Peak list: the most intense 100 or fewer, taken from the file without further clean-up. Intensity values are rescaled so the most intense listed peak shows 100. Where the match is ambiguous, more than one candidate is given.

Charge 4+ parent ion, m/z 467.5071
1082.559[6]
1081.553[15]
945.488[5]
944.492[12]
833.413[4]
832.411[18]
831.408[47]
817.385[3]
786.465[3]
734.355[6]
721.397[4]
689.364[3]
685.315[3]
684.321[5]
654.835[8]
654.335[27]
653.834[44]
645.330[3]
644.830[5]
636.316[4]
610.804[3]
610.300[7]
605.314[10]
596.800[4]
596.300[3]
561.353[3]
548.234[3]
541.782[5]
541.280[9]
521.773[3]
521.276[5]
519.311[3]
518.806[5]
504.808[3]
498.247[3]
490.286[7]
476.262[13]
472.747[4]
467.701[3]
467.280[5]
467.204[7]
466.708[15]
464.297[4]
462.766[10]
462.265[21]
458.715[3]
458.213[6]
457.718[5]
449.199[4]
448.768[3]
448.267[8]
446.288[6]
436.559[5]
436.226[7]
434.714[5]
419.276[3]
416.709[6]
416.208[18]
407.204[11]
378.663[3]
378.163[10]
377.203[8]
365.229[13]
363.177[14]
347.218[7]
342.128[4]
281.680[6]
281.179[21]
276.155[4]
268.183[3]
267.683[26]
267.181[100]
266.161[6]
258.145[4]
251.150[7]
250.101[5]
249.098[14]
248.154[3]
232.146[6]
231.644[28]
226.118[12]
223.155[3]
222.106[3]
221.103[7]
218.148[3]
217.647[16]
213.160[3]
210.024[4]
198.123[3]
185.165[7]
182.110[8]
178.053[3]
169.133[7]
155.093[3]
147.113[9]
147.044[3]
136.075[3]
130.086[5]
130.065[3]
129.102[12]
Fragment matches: 147.113 y1 +K, 276.155 y2 +E, 377.203 y3 +T, 490.286 y4 +L, 605.314 y5 +D, 734.355 y6 +E, 831.408 y7 +P, 416.208 y7^2+, 944.492 y8 +L, 472.747 y8^2+, 1081.553 y9 +H, 541.280 y9^2+, 653.834 y11^2+ +PQ, 436.226 y11^3+, 266.161 b2 +HK, 365.229 b3 +V, 231.644 b4^2+ +P, 561.353 b5 +V, 281.179 b5^2+, 786.465 b7 +PQ, 462.265 b8^2+ +H, 518.806 b9^2+ +L, 689.364 b12^2+ +PED, 129.102 y1-H2O, 130.086 y1-NH3, 258.145 y2-H2O, 407.204 y7-H2O^2+, 596.300 y10-H2O^2+, 596.800 y10-NH3^2+, 644.830 y11-H2O^2+, 347.218 b3-H2O, 198.123 internal PQ-CO, 223.155 internal HL-CO, 226.118 internal PQ, 251.150 internal HL, 342.128 internal PED, 363.177 internal PQH, 476.262 internal PQHL, 232.146 b4^2+ iso1, 281.680 b5^2+ iso1, 416.709 y7^2+ iso1, 436.559 y11^3+ iso1, 462.766 b8^2+ iso1, 519.311 b9^2+ iso1, 541.782 y9^2+ iso1, 645.330 y11-H2O^2+ iso1, 654.335 y11^2+ iso1, 654.835 y11^2+ iso2, 832.411 y7 iso1, 833.413 y7 iso2, 945.488 y8 iso1, 1082.559 y9 iso1
Best hit: HKVPVPQHLPEDLTEK (0.99)
Mods: none
Elemental formula: C84H135N23O25
Mass error: -0.3 ppm
Explained intensity: 59%
Backbone bonds with an ion: 13 of 15
Species: Homo sapiens
Neutral mass: 1865.999 Da

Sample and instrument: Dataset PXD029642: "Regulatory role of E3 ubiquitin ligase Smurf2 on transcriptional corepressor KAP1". Sample species: Homo sapiens. Sample conditions: strain: HEK293T; material: cells; genotype: FLAG-KAP1 overexpression. Protein digestion was performed with trypsin. For these measurements the instrument was Q Exactive and fragmentation was done by HCD.